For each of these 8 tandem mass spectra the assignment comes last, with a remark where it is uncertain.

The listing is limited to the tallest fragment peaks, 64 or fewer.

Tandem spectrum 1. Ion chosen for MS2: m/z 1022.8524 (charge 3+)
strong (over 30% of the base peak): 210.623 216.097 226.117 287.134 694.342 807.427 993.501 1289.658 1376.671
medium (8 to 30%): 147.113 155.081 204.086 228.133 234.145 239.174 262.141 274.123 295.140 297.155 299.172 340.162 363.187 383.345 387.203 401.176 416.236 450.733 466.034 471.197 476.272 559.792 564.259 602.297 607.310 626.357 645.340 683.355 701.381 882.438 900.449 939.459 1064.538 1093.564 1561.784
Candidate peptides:
1) SQAAM(+15.99)LVQAFAAVEAGQSPQAWLSMLTDK isolated at M+1	85%
Peak labels: 147.11 = y1; 262.14 = y2; 363.19 = y3; 476.27 = y4; 607.31 = y5; 694.34 = y6; 807.43 = y7; 993.50 = y8; 1064.54 = y9; 1289.66 = y11; 645.34 = y11^2+; 1376.67 = y12; 216.10 = b2; 287.13 = b3; 1561.78 = b16; 340.16 = b4-H2O; 226.12 = PQ internal; 228.13 = VQ internal; 297.16 = PQA internal; 299.17 = VQA internal; 387.20 = WLS internal; 683.36 = PQAWLS internal

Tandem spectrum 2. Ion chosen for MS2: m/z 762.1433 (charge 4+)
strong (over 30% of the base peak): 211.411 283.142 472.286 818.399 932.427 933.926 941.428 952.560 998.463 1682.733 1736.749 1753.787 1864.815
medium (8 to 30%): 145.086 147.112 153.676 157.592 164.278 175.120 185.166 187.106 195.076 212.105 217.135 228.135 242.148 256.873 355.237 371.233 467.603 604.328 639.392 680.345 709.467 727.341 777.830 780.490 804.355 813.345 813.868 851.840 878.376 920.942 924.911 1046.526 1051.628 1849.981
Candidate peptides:
1) NPAFKPILAVIQAGGDNLMQEINQNLAK + a calcium ion in place of two protons (+37.947 Da) (site open)	40%
Peak labels: 147.11 = y1; 727.34 = y12^2+; 1682.73 = y15; 1753.79 = y16; 941.43 = y17^2+; 212.11 = b2; 283.14 = b3; 952.56 = b9; 1051.63 = b10; 804.36 = y14-H2O^2+; 1736.75 = y16-NH3; 1864.82 = y17-NH3; 932.43 = y17-H2O^2+; 195.08 = b2-NH3; 228.14 = NL internal; 242.15 = IQ internal

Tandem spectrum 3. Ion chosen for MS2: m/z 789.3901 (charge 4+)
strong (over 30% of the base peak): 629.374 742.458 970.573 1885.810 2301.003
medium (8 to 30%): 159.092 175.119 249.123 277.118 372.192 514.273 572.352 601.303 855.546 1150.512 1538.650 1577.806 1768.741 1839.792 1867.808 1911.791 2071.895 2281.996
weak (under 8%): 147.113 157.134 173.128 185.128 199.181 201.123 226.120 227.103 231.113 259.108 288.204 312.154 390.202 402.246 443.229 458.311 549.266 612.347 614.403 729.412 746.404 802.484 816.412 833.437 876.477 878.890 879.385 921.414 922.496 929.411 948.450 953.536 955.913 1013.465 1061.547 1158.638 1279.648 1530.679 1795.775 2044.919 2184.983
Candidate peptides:
1) EFLAATEPEPAPAPAPEEWLDILGNGLLR with a calcium ion in place of two protons (+37.947 Da); the site is not settled	40%
Peak labels: 175.12 = y1; 288.20 = y2; 458.31 = y4; 572.35 = y5; 629.37 = y6; 742.46 = y7; 855.55 = y8; 970.57 = y9; 277.12 = b2; 390.20 = b3; 1530.68 = b15; 1885.81 = b18; 2071.90 = b19; 2184.98 = b20; 612.35 = y6-NH3; 953.54 = y9-NH3; 259.11 = b2-H2O; 372.19 = b3-H2O; 443.23 = b4-H2O; 1867.81 = b18-H2O; 2282.00 = b21-H2O; 249.12 = a2; 157.13 = LA-CO internal; 185.13 = LA internal; 227.10 = PE internal; 159.09 = immonium W

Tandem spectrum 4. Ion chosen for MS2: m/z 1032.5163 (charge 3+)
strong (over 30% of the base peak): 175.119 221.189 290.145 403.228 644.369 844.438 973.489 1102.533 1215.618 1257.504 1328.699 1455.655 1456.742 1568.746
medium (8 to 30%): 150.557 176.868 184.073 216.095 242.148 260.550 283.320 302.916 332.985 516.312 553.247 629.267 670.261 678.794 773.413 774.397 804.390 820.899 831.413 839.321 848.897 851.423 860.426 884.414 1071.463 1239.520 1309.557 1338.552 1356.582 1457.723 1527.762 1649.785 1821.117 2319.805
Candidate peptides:
1) SQD(-18.01)DEIGDGTTGVVVLAGALLEEAEQLLDR	30%
2) SQDD(-18.01)EIGDGTTGVVVLAGALLEEAEQLLDR	30%
3) SQDDEIGD(-18.01)GTTGVVVLAGALLEEAEQLLDR	15%
4) SQDDE(-18.01)IGDGTTGVVVLAGALLEEAEQLLDR	10%
Localization is not certain.
Peak labels for the leading candidate: 175.12 = y1; 290.15 = y2; 403.23 = y3; 516.31 = y4; 644.37 = y5; 773.41 = y6; 844.44 = y7; 973.49 = y8; 1102.53 = y9; 1215.62 = y10; 1328.70 = y11; 1456.74 = y13; 216.10 = b2; 670.26 = b6; 1257.50 = b13; 1356.58 = b14; 1455.66 = b15; 1568.75 = b16; 1239.52 = b13-H2O; 242.15 = QL internal

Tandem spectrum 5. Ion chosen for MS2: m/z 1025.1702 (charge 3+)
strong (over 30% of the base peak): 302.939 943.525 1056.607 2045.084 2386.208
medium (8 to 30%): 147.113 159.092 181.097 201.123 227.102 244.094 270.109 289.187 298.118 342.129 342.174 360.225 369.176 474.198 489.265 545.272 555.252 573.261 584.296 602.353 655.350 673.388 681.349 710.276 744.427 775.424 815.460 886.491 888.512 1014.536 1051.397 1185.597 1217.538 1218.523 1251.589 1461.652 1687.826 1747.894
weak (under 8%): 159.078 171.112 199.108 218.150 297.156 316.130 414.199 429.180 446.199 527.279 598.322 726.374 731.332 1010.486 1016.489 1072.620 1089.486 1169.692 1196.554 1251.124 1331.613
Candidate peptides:
1) GTEWVDPEDPTVIAENELLGAAAAIEAAAK and a sodium ion in place of a proton (+21.982 Da), position not fixed by the fragments	90%
Peak labels: 147.11 = y1; 218.15 = y2; 289.19 = y3; 360.23 = y4; 489.27 = y5; 602.35 = y6; 673.39 = y7; 744.43 = y8; 815.46 = y9; 886.49 = y10; 943.53 = y11; 1056.61 = y12; 1169.69 = y13; 2386.21 = y24; 1251.12 = y25^2+; 159.08 = b2; 474.20 = b4; 573.26 = b5; 1051.40 = b9; 1461.65 = b13; 201.12 = y2-NH3; 270.11 = b3-H2O; 555.25 = b5-H2O; 545.27 = a5; 171.11 = LG internal; 181.10 = PT-H2O internal; 199.11 = PT internal; 244.09 = EN internal; 298.12 = EW-H2O internal; 316.13 = EW internal; 159.09 = immonium W

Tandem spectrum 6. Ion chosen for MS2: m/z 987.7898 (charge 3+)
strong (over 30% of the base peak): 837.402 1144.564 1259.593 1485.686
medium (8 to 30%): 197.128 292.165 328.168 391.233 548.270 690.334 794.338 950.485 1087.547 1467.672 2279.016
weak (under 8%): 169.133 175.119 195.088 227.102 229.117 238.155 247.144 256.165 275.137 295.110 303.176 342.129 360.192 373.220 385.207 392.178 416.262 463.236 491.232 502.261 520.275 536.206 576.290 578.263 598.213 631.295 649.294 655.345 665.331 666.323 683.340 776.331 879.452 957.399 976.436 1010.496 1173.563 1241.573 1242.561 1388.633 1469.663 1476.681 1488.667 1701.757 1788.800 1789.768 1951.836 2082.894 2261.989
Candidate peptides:
1) YKVEYPVMYSTDPEN(+0.98)GHIFNC(+57.02)IQR	98%
Peak labels: 175.12 = y1; 303.18 = y2; 416.26 = y3; 576.29 = y4; 690.33 = y5; 837.40 = y6; 950.49 = y7; 1087.55 = y8; 1144.56 = y9; 1259.59 = y10; 1388.63 = y11; 1485.69 = y12; 1701.76 = y14; 1788.80 = y15; 976.44 = y16^2+; 2082.89 = y17; 2279.02 = y19; 292.17 = b2; 391.23 = b3; 520.28 = b4; 683.34 = b5; 879.45 = b7; 1010.50 = b8; 1173.56 = b9; 1242.56 = y10-NH3; 1467.67 = y12-H2O; 2261.99 = y19-NH3; 275.14 = b2-NH3; 373.22 = b3-H2O; 502.26 = b4-H2O; 665.33 = b5-H2O; 655.35 = a5; 169.13 = PV-CO internal; 195.09 = GH internal; 197.13 = PV internal; 227.10 = PE internal; 229.12 = VE internal; 295.11 = MY internal; 328.17 = PVM internal; 342.13 = DPE internal; 360.19 = YPV internal; 392.18 = VEY internal; 491.23 = YPVM internal; 536.21 = PEN(+0.98)GH internal; 578.26 = PVMYS internal; 649.29 = PEN(+0.98)GHI internal

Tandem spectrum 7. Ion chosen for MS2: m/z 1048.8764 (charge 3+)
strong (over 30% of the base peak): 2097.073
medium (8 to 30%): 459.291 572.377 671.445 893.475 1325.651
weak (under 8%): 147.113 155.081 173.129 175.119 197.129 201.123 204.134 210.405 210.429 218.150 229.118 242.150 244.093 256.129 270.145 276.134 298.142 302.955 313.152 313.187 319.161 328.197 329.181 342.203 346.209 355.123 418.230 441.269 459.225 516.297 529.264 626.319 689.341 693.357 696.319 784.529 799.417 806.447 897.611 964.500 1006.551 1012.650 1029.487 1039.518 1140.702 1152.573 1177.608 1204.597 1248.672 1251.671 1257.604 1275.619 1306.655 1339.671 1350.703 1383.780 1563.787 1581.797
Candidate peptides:
1) ISSVQFHPGAQVVMVSGIDNAISLFQVDGK isolated at M+1	98%
Peak labels: 147.11 = y1; 204.13 = y2; 319.16 = y3; 418.23 = y4; 693.36 = y6; 806.45 = y7; 893.48 = y8; 1006.55 = y9; 1306.66 = y12; 1563.79 = y15; 201.12 = b2; 799.42 = b7; 1152.57 = b11; 1251.67 = b12; 626.32 = b12^2+; 1350.70 = b13; 529.26 = y5-NH3; 270.15 = b3-H2O; 173.13 = a2

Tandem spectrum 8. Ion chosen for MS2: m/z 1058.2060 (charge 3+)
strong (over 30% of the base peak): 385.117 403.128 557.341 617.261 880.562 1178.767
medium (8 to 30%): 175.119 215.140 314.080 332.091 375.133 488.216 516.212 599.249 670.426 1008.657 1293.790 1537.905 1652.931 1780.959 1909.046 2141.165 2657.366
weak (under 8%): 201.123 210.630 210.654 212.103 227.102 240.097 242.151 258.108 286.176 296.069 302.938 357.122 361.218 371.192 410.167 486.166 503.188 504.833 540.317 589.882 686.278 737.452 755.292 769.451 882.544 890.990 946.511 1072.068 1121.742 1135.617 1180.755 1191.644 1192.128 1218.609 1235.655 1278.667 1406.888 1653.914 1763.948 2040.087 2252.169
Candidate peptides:
1) C(+39.99)STAITSSLQTMQQDMIDGLKPLLPVSVR	70%
Peak labels: 175.12 = y1; 361.22 = y3; 557.34 = y5; 670.43 = y6; 880.56 = y8; 1008.66 = y9; 504.83 = y9^2+; 1121.74 = y10; 1178.77 = y11; 589.88 = y11^2+; 1293.79 = y12; 1406.89 = y13; 1537.91 = y14; 769.45 = y14^2+; 1652.93 = y15; 890.99 = y16^2+; 1909.05 = y17; 2040.09 = y18; 2141.17 = y19; 1191.64 = y21^2+; 1278.67 = y23^2+; 2657.37 = y24; 332.09 = b3; 403.13 = b4; 516.21 = b5; 617.26 = b6; 540.32 = y5-NH3; 1763.95 = y16-NH3; 946.51 = y17-NH3^2+; 2252.17 = y20-NH3; 314.08 = b3-H2O; 385.12 = b4-H2O; 599.25 = b6-H2O; 686.28 = b7-H2O; 375.13 = a4; 488.22 = a5; 201.12 = SL internal; 215.14 = IT internal; 242.15 = LQ internal; 286.18 = TAI internal; 503.19 = MQQD internal

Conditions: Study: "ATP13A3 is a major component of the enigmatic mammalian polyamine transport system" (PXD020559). Sample source (organism): Cricetulus griseus. The study asks why mutant Chinese hamster ovary cells (CHO-MG) take up less polyamine and resist the polyamine synthesis inhibitor MGBG. Label-free membrane proteomics compared four biological replicates each of wild-type CHO and CHO-MG cells, alongside genome sequencing and knockdown or complementation of ATP13A3. Digestion enzyme: trypsin. Instrument used: Q Exactive HF. Processing: isotope clusters collapsed and converted to charge 1; other peaks left as measured.